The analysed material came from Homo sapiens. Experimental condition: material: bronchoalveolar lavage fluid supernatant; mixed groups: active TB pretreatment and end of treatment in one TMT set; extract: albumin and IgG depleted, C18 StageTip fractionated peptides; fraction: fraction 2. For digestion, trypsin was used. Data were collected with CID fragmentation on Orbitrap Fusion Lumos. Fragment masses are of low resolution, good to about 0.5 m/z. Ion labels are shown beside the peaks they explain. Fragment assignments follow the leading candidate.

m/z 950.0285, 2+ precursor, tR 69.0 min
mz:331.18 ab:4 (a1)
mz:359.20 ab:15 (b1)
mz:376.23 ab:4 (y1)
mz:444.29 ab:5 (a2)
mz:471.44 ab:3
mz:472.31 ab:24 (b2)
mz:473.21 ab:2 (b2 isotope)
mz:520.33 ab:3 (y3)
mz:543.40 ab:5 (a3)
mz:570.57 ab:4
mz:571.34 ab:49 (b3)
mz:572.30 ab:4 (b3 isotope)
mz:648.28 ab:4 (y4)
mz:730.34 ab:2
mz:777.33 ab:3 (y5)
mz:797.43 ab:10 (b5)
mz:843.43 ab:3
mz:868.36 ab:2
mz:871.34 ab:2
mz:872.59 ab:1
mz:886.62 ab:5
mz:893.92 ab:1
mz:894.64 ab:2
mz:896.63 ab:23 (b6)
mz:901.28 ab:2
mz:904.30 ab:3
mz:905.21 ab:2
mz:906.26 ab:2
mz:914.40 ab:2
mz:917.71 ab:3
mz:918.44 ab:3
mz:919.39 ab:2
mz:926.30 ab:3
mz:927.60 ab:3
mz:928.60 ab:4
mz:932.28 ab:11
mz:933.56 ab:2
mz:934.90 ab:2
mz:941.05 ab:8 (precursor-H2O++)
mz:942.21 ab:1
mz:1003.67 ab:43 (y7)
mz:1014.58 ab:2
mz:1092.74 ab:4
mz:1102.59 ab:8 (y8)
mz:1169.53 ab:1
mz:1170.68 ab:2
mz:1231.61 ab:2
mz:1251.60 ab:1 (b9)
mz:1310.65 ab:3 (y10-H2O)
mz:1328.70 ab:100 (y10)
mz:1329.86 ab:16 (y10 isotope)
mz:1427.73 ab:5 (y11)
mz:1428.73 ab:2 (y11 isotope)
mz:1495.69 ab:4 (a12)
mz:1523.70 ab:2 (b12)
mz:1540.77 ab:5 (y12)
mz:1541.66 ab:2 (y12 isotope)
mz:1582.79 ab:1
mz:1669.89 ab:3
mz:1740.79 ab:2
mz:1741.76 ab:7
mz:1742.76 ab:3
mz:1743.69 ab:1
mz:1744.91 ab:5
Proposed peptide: (+229.16)-ELVPEVPEEQGSK(+229.16)
Conf.: 99%
Calculated monoisotopic mass: 1898.0403 Da; Precursor error: +1.2 ppm; Explained intensity: 77%; Bonds covered: 9 of 12; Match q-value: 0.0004; Residues whose order the peaks leave open: P4-E5, P7-E8, G11-S12